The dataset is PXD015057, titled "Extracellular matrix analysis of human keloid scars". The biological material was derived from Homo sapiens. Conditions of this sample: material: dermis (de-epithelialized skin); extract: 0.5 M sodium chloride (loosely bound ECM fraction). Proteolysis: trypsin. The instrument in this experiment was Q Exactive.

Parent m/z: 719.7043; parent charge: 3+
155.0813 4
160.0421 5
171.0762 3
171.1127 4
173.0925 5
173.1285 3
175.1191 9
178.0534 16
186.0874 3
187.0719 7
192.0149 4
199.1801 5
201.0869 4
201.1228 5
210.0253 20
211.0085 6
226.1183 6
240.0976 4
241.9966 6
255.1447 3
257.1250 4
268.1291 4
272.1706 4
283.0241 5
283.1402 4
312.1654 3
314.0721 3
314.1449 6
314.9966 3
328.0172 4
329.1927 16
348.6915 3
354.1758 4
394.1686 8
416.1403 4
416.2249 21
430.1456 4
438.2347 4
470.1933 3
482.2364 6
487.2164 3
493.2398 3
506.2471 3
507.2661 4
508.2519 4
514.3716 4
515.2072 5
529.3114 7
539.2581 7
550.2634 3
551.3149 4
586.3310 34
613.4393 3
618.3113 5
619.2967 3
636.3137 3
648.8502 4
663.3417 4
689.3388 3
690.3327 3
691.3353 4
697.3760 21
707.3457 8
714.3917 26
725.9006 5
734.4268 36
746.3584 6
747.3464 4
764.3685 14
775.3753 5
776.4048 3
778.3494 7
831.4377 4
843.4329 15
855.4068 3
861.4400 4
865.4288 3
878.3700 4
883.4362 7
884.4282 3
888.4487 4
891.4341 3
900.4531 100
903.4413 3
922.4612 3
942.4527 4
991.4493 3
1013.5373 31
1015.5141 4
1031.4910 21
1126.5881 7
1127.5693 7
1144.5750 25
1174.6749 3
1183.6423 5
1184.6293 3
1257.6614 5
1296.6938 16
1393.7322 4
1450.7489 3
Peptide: GAQGPAGPAGPP[+15.9949]GLIGEQGISGPR
Est. probability: 0.90
Next best: none close
Elemental formula: C92H149N29O31 | Error: -2.9 ppm | Protein match: Collagen alpha-3(VI) chain (COL6A3, P12111) | Protein's organism: Homo sapiens | Neutral mass: 2156.091 Da | Order not shown by the fragments: G1-Q3, P5-A6
Fragment matches:
155.08 → internal GP
171.08 → internal P[+15.9949]G
171.11 → internal GL
173.13 → internal IS-CO
175.12 → y1
186.09 → internal QG
187.07 → internal GE
201.12 → internal IS
226.12 → internal GPA
240.10 → b3-NH3
255.14 → y2-NH3
257.13 → b3
268.13 → internal GPP[+15.9949]
272.17 → y2
283.14 → internal QGP
312.17 → y3-NH3
314.14 → b4
329.19 → y3
348.69 → y7-H2O 2+
354.18 → internal AQGP
394.17 → b5-NH3
416.22 → y4
482.24 → b6
493.24 → internal PAGPP[+15.9949]G
529.31 → y5
539.26 → b7
551.31 → internal PP[+15.9949]GLIG
586.33 → y6
636.31 → b8
648.85 → y13 2+
689.34 → b9-H2O
697.38 → y14 2+
707.35 → b9
714.39 → y7
746.36 → b10-H2O
747.35 → b10-NH3
764.37 → b10
843.43 → y8
883.44 → y9-NH3
900.45 → y9
1013.54 → y10
1031.49 → b13
1144.58 → b14
1183.64 → y12
1257.66 → b15
1296.69 → y13
1393.73 → y14